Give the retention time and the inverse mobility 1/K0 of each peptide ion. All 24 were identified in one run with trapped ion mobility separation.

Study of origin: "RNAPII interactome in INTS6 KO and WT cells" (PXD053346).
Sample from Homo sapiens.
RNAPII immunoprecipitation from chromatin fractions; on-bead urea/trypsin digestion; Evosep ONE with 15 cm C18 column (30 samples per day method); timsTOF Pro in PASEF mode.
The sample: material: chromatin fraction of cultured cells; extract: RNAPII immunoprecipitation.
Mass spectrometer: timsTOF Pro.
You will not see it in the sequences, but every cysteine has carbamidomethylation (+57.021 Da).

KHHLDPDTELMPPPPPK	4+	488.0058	15.9	0.832
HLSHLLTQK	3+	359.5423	9.2	0.742
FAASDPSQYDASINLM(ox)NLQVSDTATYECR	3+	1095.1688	33.3	1.075
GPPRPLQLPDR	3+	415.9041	17.4	0.713
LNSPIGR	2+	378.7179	12.8	0.727
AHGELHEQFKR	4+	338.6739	6.5	0.669
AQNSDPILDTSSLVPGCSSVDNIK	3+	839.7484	32.1	0.959
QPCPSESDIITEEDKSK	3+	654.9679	15.9	0.871
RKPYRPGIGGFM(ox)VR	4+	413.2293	14.0	0.767
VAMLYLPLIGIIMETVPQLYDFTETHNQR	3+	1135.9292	43.0	1.097
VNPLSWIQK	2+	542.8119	32.6	0.849
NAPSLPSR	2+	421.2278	11.9	0.750
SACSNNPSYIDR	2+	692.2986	11.6	0.935
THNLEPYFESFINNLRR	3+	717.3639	37.1	0.939
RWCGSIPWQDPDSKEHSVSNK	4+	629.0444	18.3	0.854
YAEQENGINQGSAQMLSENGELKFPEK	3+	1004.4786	27.0	1.008
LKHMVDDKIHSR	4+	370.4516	6.3	0.705
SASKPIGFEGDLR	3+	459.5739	17.8	0.791
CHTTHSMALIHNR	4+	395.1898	7.8	0.733
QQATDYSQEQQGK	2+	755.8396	7.3	0.948
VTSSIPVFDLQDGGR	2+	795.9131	31.4	1.034
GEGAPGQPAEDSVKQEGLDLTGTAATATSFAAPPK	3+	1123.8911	29.9	1.160
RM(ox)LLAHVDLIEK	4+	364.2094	20.1	0.728
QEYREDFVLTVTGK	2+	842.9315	25.4	1.054